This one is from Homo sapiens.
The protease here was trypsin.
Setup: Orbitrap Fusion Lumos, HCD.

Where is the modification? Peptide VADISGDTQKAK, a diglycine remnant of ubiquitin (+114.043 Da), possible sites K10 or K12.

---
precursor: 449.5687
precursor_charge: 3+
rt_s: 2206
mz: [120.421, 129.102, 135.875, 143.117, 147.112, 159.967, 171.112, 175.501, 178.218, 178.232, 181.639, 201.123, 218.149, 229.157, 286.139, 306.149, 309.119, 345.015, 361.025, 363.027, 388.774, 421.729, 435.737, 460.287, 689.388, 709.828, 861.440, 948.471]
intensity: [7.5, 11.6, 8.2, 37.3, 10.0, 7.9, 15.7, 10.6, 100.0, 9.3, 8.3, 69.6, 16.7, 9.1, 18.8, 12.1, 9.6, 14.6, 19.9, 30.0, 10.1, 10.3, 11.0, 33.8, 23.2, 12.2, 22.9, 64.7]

The site that agrees with y_1+ at 147.112 and y_2+ at 218.149 is K10 and not K12. K10 carries the modification: VADISGDTQK[GG]AK.

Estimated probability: 0.99
Peak identities: 129.102 [y_1-H2O+] | 143.117 [a_2+] | 147.112 [y_1+] | 171.112 [b_2+] | 201.123 [y_2-NH3+] | 218.149 [y_2+] | 286.139 [b_3+] | 460.287 [y_3+] | 689.388 [y_5+] | 861.440 [y_7+] | 948.471 [y_8+]